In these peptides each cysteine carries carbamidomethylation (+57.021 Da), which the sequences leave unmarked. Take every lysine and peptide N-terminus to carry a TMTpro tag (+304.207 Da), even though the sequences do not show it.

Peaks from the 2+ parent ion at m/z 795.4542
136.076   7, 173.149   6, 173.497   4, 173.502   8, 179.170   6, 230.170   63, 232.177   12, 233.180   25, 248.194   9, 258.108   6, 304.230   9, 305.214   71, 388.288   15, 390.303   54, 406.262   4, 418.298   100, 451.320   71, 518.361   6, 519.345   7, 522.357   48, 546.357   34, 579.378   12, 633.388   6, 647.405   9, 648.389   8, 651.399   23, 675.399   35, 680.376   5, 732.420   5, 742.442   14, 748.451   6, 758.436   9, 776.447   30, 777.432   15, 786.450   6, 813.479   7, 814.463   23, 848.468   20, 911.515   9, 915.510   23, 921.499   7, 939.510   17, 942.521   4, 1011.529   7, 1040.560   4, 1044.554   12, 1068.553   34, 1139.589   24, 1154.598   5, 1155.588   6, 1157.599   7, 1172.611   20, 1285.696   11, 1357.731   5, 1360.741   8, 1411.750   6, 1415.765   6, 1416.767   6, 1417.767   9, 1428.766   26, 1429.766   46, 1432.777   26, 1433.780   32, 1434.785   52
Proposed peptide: LTEEAYQK, probability 50%; ITEEAYQK, probability 50%
Assigned peaks (first sequence):
ion	m/z
y1	451.320
y2	579.378
y3	742.442
y4	813.479
y5	942.521
y7	1172.611
b1	418.298
b2	519.345
b3	648.389
b4	777.432
b5	848.468
b6	1011.529
b7	1139.589
y7-H2O	1154.598
y7-NH3	1155.588
a1	390.303
precursor-H2O²⁺	786.450
imm(Y)	136.076
intact tag	305.214

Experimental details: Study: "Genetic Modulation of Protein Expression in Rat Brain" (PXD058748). Sample organism: Rattus norvegicus. The protein sample was treated with trypsin for digestion. Instrument and fragmentation method: Orbitrap Fusion, HCD.